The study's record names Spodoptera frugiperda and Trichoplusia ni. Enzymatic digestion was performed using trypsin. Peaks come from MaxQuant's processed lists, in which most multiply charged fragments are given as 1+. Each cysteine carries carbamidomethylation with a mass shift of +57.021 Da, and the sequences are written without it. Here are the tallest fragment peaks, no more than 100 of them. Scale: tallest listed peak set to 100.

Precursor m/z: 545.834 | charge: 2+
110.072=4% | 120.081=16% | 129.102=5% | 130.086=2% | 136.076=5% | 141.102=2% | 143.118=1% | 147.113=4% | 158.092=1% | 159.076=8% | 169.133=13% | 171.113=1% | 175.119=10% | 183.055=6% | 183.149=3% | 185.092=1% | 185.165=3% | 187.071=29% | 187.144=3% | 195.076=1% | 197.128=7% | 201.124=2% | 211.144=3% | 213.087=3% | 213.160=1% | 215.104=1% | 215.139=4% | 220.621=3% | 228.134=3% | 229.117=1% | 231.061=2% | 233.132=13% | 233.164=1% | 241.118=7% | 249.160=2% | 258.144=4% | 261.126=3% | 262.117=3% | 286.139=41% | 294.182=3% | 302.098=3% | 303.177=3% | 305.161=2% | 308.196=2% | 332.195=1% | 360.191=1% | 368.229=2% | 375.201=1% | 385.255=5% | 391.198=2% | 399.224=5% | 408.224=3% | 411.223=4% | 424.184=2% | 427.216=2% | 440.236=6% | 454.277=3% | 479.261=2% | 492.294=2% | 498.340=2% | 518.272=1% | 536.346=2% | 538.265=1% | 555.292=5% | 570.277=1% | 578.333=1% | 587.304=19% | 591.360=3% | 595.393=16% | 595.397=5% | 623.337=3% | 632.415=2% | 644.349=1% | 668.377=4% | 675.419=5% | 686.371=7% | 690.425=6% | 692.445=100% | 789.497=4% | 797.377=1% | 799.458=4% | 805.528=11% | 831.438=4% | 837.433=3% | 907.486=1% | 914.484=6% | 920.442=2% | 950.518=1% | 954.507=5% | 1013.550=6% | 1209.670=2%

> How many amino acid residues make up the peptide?
Residue count: 10.

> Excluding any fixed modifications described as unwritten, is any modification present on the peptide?
Modifications to report: none.

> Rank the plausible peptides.
DAVLPPLPLR
Confidence in the match: 99%

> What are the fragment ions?
175.12 y_1
385.26 y_3
498.34 y_4
595.39 y_5
692.45 y_6
805.53 y_7
187.07 b_2
286.14 b_3
399.22 b_4
158.09 y_1-NH3
368.23 y_3-NH3
675.42 y_6-NH3
159.08 a_2
258.14 a_3
143.12 internal AV-CO
171.11 internal AV
183.15 internal LP-CO
185.17 internal VL-CO
211.14 internal LP
213.16 internal VL
308.20 internal LPP